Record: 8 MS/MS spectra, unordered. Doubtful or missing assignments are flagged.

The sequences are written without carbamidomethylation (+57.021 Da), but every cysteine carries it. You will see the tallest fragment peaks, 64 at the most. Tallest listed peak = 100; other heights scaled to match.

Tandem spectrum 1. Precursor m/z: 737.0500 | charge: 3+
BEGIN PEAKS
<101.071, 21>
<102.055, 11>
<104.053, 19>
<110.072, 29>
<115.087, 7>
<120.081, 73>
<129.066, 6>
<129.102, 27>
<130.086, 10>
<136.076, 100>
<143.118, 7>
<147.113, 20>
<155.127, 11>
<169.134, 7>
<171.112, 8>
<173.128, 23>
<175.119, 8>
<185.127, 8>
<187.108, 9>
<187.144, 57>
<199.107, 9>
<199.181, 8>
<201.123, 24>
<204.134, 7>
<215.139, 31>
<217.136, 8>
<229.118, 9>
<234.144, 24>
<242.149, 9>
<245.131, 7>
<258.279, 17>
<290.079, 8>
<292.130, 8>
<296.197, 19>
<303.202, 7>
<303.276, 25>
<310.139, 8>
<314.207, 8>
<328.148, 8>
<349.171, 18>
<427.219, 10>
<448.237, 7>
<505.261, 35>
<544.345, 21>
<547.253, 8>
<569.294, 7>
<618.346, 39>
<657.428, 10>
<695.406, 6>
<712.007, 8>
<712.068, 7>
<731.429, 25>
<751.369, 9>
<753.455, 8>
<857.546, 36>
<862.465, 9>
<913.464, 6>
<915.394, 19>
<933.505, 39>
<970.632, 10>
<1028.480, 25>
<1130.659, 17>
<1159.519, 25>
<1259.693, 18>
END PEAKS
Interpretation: [Acetyl]-ALTELSLGSAYQAMILGVDSK - probable, 90%
Monoisotopic mass: 2208.1348 Da
Precursor error: -3.0 ppm
Matched intensity: 38%
Source protein: Apolipoprotein B-100 (APOB, P04114)
Position in protein: 1704-1724
Peaks accounted for: {"Q immonium": 101.071, "E immonium": 102.055, "M immonium": 104.053, "y1-H2O+": 129.102, "y1-NH3+": 130.086, "Y immonium": 136.076, "y1+": 147.113, "y2+": 234.144, "LSL-H2O internal": 296.197, "LSL internal": 314.207, "y3+": 349.171, "y4+": 448.237, "y5+": 505.261, "y6+": 618.346, "y7+": 731.429, "y8+": 862.465, "y9+": 933.505}

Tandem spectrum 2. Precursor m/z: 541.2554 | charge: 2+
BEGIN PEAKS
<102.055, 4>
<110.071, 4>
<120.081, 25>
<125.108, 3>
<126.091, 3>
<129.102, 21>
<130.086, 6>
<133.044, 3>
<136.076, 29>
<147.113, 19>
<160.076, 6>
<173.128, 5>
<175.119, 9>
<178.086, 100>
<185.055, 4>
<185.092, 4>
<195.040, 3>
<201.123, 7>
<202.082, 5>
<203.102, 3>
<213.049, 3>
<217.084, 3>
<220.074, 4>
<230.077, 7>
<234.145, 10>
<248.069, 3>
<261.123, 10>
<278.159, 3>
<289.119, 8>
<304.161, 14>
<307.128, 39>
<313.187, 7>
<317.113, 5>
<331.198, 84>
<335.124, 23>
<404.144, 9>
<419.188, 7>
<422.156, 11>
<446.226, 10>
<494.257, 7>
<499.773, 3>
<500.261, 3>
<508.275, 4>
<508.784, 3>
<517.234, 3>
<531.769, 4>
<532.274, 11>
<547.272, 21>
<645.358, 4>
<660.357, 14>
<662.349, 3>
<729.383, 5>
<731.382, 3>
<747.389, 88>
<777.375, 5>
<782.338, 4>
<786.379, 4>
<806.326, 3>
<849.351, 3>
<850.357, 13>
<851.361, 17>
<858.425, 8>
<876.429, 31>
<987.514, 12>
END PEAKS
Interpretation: [Acetyl]-YESLTDPSK - confident, 99%
Monoisotopic mass: 1080.4975 Da
Precursor error: -1.2 ppm
Matched intensity: 71%
Peaks accounted for: {"E immonium": 102.055, "y1-H2O+": 129.102, "y1-NH3+": 130.086, "Y immonium": 136.076, "y1+": 147.113, "SL-CO internal": 173.128, "a1+": 178.086, "PS internal": 185.092, "SL internal": 201.123, "ES internal": 217.084, "y2+": 234.145, "a2+": 307.128, "y3-H2O+": 313.187, "b2-H2O+": 317.113, "y3+": 331.198, "b2+": 335.124, "b3-H2O+": 404.144, "b3+": 422.156, "y4+": 446.226, "b4-H2O+": 517.234, "y5+": 547.272, "y6+": 660.357, "y7-H2O+": 729.383, "y7+": 747.389, "y8-H2O+": 858.425, "y8+": 876.429}

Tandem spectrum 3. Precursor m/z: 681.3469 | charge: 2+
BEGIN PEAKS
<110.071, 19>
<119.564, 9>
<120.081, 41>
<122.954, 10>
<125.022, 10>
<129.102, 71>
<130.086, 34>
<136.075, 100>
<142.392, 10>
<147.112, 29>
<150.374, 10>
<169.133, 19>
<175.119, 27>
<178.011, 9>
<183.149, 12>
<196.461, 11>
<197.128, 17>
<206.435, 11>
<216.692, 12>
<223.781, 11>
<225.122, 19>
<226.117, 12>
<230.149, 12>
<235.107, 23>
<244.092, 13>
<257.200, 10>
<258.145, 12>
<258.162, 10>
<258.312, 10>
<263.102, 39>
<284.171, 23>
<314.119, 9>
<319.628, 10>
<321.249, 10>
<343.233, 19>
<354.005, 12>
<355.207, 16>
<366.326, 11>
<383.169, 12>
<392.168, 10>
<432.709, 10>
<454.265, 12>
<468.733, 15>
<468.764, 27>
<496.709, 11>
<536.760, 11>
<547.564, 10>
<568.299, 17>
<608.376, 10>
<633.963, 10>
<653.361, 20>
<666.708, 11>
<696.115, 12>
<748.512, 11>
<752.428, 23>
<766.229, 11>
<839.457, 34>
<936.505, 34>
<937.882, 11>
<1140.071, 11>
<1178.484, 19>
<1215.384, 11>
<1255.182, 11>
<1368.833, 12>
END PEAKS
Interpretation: FDYPSVGQLAHK - confident, 99%
Monoisotopic mass: 1360.6776 Da
Precursor error: +1.2 ppm
Matched intensity: 47%
Source protein: Integrin beta-2 (ITGB2, P05107)
Position in protein: 299-310
Peaks accounted for: {"H immonium": 110.071, "F immonium": 120.081, "y1-H2O+": 129.102, "y1-NH3+": 130.086, "Y immonium": 136.075, "y1+": 147.112, "a2+": 235.107, "b2+": 263.102, "y2+": 284.171, "y3+": 355.207, "y9++": 468.764, "y6+": 653.361, "y7+": 752.428, "y8+": 839.457, "y9+": 936.505}

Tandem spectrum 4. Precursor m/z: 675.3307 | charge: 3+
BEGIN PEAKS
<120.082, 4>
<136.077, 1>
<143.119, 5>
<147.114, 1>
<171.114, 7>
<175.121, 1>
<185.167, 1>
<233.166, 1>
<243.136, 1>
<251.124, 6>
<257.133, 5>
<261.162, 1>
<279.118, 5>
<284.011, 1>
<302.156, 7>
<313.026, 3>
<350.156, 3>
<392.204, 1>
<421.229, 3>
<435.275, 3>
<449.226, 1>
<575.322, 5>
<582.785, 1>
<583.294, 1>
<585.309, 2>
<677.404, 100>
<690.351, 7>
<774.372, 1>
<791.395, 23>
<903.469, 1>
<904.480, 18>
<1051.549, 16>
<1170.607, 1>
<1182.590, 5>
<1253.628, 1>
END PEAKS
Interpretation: [Acetyl]-GMGIDRVAMFLTDSNNIK - probable, 90%
Monoisotopic mass: 2022.9867 Da
Precursor error: -8.1 ppm
Matched intensity: 38%
Source protein: Lysine--tRNA ligase (KARS1, Q15046)
Position in protein: 548-565
Peaks accounted for: {"F immonium": 120.082, "y1+": 147.114, "MGI internal": 302.156, "AMF internal": 350.156, "MFL internal": 392.204, "VAMF internal": 449.226, "y5+": 575.322, "y6+": 690.351, "y7-NH3+": 774.372, "y7+": 791.395, "y8+": 904.480, "y9+": 1051.549, "y10+": 1182.590, "y11+": 1253.628}

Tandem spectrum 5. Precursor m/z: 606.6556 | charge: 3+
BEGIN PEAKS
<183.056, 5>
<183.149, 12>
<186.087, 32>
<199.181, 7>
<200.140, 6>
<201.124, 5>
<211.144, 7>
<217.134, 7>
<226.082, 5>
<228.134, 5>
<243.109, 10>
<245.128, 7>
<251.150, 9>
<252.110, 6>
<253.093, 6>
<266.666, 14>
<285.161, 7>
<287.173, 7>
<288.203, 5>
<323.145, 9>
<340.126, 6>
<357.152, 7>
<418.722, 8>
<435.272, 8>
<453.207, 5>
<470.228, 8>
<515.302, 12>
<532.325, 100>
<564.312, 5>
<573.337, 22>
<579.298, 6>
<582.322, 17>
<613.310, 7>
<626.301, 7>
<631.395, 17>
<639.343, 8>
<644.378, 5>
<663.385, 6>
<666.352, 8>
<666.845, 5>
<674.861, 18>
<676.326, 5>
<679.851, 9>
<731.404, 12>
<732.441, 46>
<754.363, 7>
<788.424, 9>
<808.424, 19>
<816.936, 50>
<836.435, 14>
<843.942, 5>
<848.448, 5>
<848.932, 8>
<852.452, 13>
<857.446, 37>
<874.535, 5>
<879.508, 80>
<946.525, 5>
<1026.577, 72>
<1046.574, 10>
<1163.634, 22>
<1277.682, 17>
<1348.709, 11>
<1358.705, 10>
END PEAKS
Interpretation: NAGNIANHFFTVPFLR - confident, 99%
Monoisotopic mass: 1816.9373 Da
Precursor error: +4.2 ppm
Matched intensity: 72%
Source protein: UDP-N-acetylhexosamine pyrophosphorylase (UAP1, Q16222)
Position in protein: 324-339
Peaks accounted for: {"b2+": 186.087, "NI-CO internal": 200.140, "TV internal": 201.124, "PF-CO internal": 217.134, "b3-NH3+": 226.082, "NI internal": 228.134, "b3+": 243.109, "PF internal": 245.128, "NH internal": 252.110, "y4++": 266.666, "y2+": 288.203, "ANH internal": 323.145, "b4-NH3+": 340.126, "b4+": 357.152, "y3+": 435.272, "b5-NH3+": 453.207, "y4-NH3+": 515.302, "y4+": 532.325, "y9++": 582.322, "y5+": 631.395, "y10++": 639.343, "y11-NH3++": 666.352, "y11++": 674.861, "y12++": 731.404, "y6+": 732.441, "y13++": 788.424, "y14-NH3++": 808.424, "y14++": 816.936, "y15-NH3++": 843.942, "y15++": 852.452, "y7+": 879.508, "y8+": 1026.577, "y9+": 1163.634, "y10+": 1277.682, "y11+": 1348.709}

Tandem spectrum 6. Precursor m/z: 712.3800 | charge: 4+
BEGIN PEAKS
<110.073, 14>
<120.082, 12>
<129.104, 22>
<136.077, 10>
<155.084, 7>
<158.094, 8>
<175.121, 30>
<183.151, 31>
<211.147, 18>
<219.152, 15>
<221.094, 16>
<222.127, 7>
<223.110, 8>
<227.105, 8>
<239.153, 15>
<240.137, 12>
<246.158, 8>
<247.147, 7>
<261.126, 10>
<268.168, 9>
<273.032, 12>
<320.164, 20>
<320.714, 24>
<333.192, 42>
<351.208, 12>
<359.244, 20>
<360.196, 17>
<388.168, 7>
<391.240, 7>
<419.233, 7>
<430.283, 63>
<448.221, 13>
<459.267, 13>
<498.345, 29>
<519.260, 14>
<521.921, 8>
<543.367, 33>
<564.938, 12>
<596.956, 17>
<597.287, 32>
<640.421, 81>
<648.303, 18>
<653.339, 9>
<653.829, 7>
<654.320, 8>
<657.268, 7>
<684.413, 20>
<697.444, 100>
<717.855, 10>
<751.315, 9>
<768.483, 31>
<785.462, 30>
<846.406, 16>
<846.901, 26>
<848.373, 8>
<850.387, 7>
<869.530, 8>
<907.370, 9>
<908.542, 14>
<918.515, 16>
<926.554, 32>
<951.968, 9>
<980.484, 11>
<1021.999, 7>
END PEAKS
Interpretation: [Carbamyl]-QRLGIRISMSHEEEPLGTAGPLALAR at M+1 - likely, 65% or [Carbamyl]-Q[Deamidated]RLGIRISMSHEEEPLGTAGPLALAR - unlikely, 20%
Deamidation and a 13C precursor both add about 1 Da.
Source protein: Mannose-1-phosphate guanylyltransferase catalytic subunit beta (GMPPB, Q9Y5P6)
Position in protein: 69-94
Peaks accounted for for the first candidate: {"H immonium": 110.073, "GP internal": 155.084, "y1-NH3+": 158.094, "y1+": 175.121, "PL-CO internal": 183.151, "PL internal": 211.147, "EP internal": 227.105, "y2+": 246.158, "PLG internal": 268.168, "y6++": 320.714, "y3+": 359.244, "y4+": 430.283, "y5+": 543.367, "y6+": 640.421, "y7+": 697.444, "y8+": 768.483, "y9+": 869.530, "y10-H2O+": 908.542, "y10+": 926.554}

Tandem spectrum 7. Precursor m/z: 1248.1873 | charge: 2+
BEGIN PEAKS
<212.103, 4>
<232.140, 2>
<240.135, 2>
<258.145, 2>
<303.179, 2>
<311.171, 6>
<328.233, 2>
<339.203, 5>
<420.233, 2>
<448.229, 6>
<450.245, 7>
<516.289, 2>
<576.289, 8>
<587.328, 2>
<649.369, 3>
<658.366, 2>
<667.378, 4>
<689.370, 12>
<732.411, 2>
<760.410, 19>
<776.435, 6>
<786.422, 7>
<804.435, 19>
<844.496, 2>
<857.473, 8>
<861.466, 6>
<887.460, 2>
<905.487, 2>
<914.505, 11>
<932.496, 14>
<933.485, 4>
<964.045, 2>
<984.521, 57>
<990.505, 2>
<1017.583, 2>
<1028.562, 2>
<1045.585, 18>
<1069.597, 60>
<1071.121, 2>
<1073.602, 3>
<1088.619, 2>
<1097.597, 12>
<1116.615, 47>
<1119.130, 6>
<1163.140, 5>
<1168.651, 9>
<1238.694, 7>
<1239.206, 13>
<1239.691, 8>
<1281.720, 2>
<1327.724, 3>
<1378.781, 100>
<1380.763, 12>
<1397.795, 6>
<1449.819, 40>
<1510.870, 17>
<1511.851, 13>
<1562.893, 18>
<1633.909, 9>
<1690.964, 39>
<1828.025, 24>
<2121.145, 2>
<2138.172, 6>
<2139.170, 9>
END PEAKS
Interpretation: GLSVPNVHGALAPLAIPSAAAAAAAAGR at M+1 - probable, 90%
Monoisotopic mass: 2493.3816 Da
Matched intensity: 86%
Source protein: Polypyrimidine tract-binding protein 1 (PTBP1, P26599)
Position in protein: 324-351
Peaks accounted for: {"PN internal": 212.103, "y2+": 232.140, "b3-H2O+": 240.135, "b3+": 258.145, "y3+": 303.179, "VPN internal": 311.171, "b4-H2O+": 339.203, "PNVH internal": 448.229, "y6+": 516.289, "PNVHGA internal": 576.289, "y7+": 587.328, "b7-H2O+": 649.369, "y8+": 658.366, "b7+": 667.378, "b8-H2O+": 786.422, "b8+": 804.435, "b9+": 861.466, "y11+": 887.460, "y21++": 914.505, "b10+": 932.496, "y22++": 964.045, "y12+": 984.521, "a11+": 1017.583, "b11-NH3+": 1028.562, "b11+": 1045.585, "y24++": 1069.597, "a12+": 1088.619, "y13+": 1097.597, "b12+": 1116.615, "y25++": 1119.130, "y14+": 1168.651, "p-H2O++": 1238.694, "p-NH3++": 1239.206, "y15+": 1281.720, "y16+": 1378.781, "b15-NH3+": 1380.763, "b15+": 1397.795, "y17+": 1449.819, "b16+": 1510.870, "y18+": 1562.893, "y19+": 1633.909, "y20+": 1690.964, "y21+": 1828.025, "b24+": 2121.145, "y24+": 2138.172, "y24+ isotope": 2139.170}

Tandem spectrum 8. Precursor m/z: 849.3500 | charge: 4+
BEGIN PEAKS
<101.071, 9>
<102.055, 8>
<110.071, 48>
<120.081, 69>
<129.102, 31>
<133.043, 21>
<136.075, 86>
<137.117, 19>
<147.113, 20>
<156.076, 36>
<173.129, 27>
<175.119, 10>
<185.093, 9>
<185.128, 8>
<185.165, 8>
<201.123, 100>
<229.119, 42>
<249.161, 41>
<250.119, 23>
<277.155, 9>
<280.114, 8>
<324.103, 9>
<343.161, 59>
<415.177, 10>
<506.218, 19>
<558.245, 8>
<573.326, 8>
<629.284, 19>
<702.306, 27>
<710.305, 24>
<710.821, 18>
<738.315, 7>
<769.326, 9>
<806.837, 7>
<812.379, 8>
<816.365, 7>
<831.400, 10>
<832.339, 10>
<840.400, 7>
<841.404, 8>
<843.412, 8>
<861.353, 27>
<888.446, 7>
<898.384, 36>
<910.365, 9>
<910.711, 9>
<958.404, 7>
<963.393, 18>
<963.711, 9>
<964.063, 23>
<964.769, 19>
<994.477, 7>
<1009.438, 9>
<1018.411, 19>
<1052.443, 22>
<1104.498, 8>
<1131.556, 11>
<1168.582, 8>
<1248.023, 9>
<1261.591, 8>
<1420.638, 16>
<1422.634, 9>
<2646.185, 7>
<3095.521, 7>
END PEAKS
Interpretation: DLNYCFSGMSDHRYGDGGSTFQSTTGHCVH at M+1 - probable, 90%
Monoisotopic mass: 3392.3670 Da
Matched intensity: 51%
Source protein: Heterogeneous nuclear ribonucleoprotein H (HNRNPH1, P31943)
Position in protein: 263-292
Peaks accounted for: {"Q immonium": 101.071, "H immonium": 110.071, "F immonium": 120.081, "C(cam) immonium": 133.043, "Y immonium": 136.075, "y1+": 156.076, "a2+": 201.123, "b2+": 229.119, "YC internal": 324.103, "b3+": 343.161, "y3+": 415.177, "b4+": 506.218, "y6+": 710.305, "y14++": 738.315, "y21+++": 769.326, "y8+": 898.384, "y26+++": 963.393, "y19++": 1052.443}

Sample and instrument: Organism of origin: Homo sapiens. Fragmentation = HCD.